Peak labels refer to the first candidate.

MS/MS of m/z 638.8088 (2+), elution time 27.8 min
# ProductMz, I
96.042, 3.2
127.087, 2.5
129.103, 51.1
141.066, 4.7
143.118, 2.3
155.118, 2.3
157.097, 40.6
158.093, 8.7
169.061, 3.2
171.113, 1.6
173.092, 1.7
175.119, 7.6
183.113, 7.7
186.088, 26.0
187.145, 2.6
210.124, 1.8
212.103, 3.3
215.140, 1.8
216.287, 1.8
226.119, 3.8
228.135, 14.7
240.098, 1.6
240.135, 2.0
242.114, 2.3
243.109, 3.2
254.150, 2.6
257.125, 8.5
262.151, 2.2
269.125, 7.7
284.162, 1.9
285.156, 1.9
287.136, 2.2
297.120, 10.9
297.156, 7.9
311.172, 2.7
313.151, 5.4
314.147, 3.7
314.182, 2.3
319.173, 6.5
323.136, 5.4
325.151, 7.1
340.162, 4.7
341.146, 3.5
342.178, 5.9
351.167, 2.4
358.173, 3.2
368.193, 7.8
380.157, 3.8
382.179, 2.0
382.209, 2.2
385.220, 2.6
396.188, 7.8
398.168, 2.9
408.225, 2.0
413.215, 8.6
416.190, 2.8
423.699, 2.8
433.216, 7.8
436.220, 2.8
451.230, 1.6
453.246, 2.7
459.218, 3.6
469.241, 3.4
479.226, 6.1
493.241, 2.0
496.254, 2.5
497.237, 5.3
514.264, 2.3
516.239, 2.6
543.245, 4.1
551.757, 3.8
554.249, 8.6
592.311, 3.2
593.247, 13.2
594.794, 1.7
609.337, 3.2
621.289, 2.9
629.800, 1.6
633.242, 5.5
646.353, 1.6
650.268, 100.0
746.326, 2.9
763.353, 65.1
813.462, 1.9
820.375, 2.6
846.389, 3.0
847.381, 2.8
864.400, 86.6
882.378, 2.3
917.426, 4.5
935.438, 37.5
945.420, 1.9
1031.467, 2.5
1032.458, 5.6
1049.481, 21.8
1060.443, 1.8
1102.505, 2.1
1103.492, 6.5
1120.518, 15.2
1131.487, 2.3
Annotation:
129.103  a2
143.118  internal-VA-CO
157.097  b2
158.093  y1-NH3
171.113  internal-VA
173.092  internal-AT
175.119  y1
186.088  internal-AN
187.145  internal-TL-CO
210.124  b3-H2O
215.140  internal-TL
228.135  b3
257.125  internal-ANA
262.151  y2
269.125  internal-NAT-H2O
285.156  internal-VAN
287.136  internal-NAT
314.182  a4
319.173  y3
325.151  b4-NH3
342.178  b4
358.173  internal-ANAT
382.179  y7(2+)
385.220  a5
396.188  b5-NH3
413.215  b5
416.190  y4-NH3
423.699  y8-H2O(2+)
433.216  y4
459.218  y9-H2O(2+)
496.254  b6-H2O
497.237  b6-NH3
514.264  b6
516.239  y10-H2O(2+)
551.757  y11-H2O(2+)
593.247  y5
609.337  b7-H2O
629.800  p-H2O(2+)
633.242  y6-NH3
650.268  y6
746.326  y7-NH3
763.353  y7
846.389  y8-H2O
847.381  y8-NH3
864.400  y8
917.426  y9-H2O
935.438  y9
1031.467  y10-H2O
1032.458  y10-NH3
1049.481  y10
1102.505  b12
1103.492  y11-NH3
1120.518  y11
First choice: GVANATLGC[Carbamidomethyl]NGSR [0.99]
Calculated monoisotopic mass: 1275.5990 Da
Intensity explained: 80%
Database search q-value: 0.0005

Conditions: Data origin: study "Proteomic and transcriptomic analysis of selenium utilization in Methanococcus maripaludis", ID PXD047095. Sampled organism(s): Methanococcus maripaludis. The study asks which genes and proteins of the methanogenic archaeon Methanococcus maripaludis respond to selenium supply. Five replicate cultures grown with selenite (culture 0) were serially passaged eight times in selenium-free medium (cultures 1 to 8), and the proteome and transcriptome of selenium-adequate and selenium-depleted cells were compared. Selenium sources and putative transporter mutants were further tested with a reporter strain. Conditions of this sample: strain: JJ (DSM 2067); genome: CP026606; material: cells; medium: McSe medium. Proteolytic enzyme: trypsin. Acquisition: HCD on Q Exactive.